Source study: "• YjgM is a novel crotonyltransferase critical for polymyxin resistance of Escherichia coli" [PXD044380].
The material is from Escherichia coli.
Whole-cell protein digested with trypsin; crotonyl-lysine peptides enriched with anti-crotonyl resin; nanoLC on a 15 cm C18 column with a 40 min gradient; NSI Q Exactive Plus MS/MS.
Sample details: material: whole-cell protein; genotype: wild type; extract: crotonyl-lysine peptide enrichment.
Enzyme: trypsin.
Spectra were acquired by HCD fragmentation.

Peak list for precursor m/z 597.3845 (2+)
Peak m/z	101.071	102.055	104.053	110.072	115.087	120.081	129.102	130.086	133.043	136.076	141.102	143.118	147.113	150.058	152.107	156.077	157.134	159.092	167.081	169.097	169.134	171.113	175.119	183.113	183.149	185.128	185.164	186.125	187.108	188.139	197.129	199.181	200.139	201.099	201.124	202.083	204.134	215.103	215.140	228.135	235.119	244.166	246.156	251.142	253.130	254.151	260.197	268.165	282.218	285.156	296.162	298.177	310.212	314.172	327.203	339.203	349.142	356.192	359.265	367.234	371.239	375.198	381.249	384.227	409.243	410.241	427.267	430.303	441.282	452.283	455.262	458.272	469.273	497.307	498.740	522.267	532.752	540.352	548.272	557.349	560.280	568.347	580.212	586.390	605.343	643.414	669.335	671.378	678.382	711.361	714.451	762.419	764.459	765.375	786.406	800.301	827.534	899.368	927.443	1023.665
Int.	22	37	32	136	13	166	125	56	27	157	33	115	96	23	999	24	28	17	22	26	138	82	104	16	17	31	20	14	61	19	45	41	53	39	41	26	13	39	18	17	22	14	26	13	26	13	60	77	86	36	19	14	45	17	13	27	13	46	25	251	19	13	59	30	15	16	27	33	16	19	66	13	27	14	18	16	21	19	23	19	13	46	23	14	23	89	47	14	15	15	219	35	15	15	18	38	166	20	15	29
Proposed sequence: VAK(+68.03)LAGGVAVIK [99%]
PTMs: crotonylation on K3
Formula: C56H100N14O14
Precursor error: +0.1 ppm
Explained intensity: 29%
Bond coverage: 9 of 11
Taxon: Escherichia coli
Interpreted peaks: 129.102 [y1-H2O] | 130.086 [y1-NH3] | 143.118 [a2] | 147.113 [y1] | 171.113 [b2] | 228.135 [int GVA] | 260.197 [y2] | 285.156 [int AGGV] | 327.203 [int GVAV] | 359.265 [y3] | 367.234 [b3] | 381.249 [int AK(+68.03)L] | 430.303 [y4] | 586.390 [y6] | 643.414 [y7] | 714.451 [y8] | 827.534 [y9] | 1023.665 [y10]